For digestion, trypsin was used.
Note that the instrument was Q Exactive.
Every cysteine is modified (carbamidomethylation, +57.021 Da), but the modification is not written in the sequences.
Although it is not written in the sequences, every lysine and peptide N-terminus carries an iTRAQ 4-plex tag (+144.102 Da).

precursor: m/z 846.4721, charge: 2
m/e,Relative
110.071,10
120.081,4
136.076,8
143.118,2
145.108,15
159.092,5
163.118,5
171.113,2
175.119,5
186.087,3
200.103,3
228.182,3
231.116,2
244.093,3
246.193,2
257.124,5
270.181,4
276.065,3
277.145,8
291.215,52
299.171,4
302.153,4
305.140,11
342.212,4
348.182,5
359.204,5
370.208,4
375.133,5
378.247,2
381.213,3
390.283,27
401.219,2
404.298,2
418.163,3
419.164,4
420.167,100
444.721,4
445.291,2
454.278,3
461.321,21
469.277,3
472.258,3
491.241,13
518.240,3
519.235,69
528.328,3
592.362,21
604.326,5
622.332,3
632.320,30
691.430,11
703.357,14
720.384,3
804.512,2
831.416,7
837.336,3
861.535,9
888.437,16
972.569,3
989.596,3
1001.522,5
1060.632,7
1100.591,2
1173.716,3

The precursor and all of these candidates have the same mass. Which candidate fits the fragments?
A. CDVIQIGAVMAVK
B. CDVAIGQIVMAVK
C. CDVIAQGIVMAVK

CDVIAQGIVMAVK, listed as C. Matched fragment ions of the b and y series: 13 for A, 15 for B and 19 for C.

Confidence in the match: secure
Fragment assignments: 420.167 -> b2, 519.235 -> b3, 291.215 -> y1, 632.320 -> b4, 390.283 -> y2, 592.362 -> y4, 461.321 -> y3, 888.437 -> b7, 145.108 -> cleaved tag, 703.357 -> b5, 491.241 -> a3, 305.140 -> b1, 691.430 -> y5, 861.535 -> y7, 277.145 -> a1, 1060.632 -> y9, 831.416 -> b6, 257.124 -> internal-AQG, 1001.522 -> b8, 604.326 -> a4, 370.208 -> internal-IAQG, 299.171 -> internal-QGI, 302.153 -> internal-VMA, 270.181 -> internal-GIV, 200.103 -> internal-AQ, 989.596 -> y8, 972.569 -> y8-NH3, 1173.716 -> y10, 186.087 -> internal-QG, 231.116 -> internal-VM, 171.113 -> internal-GI, 1100.591 -> b9, 143.118 -> internal-GI-CO, 804.512 -> y6, 401.219 -> internal-GIVM